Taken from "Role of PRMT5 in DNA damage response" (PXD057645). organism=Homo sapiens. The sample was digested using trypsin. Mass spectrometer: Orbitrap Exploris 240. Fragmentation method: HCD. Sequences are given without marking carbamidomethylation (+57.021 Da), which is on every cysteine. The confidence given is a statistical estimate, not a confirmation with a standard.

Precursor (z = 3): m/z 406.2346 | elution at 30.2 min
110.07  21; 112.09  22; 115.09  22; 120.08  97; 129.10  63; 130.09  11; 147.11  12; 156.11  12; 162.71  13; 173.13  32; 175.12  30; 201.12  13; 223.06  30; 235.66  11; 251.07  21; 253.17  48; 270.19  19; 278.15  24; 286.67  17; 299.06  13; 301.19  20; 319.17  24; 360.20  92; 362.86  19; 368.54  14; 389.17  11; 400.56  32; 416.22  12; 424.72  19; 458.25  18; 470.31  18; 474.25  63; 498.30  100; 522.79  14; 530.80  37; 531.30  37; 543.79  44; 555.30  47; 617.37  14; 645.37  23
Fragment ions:
* 175.12 = y1 +R
* 319.17 = y3 +SG
* 286.67 = y5²⁺ +PR
* 360.20 = y6²⁺ +F
* 424.72 = y7²⁺ +E
* 474.25 = y8²⁺ +V
* 368.54 = y9³⁺ +R
* 270.19 = b2 +LR
* 498.30 = b4 +VE
* 645.37 = b5 +F
* 458.25 = y4-NH3
* 555.30 = y5-NH3
* 278.15 = y5-NH3²⁺
* 543.79 = y9-NH3²⁺
* 253.17 = b2-NH3
* 470.31 = a4
* 400.56 = p-NH3³⁺
* 112.09 = imm. R-NH3
* 120.08 = imm. F
Sequences that fit:
#1 LRVEFPRSGR (prob. 99%)
PTMs: none | Formula: C53H89N19O14 | Share of listed intensity explained: 63% | Bond coverage: 7 of 9 | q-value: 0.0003 | Protein match: Serine/arginine-rich splicing factor 1 (SRSF1, Q07955) | Location: 84-93 | Measured neutral mass: 1215.682 Da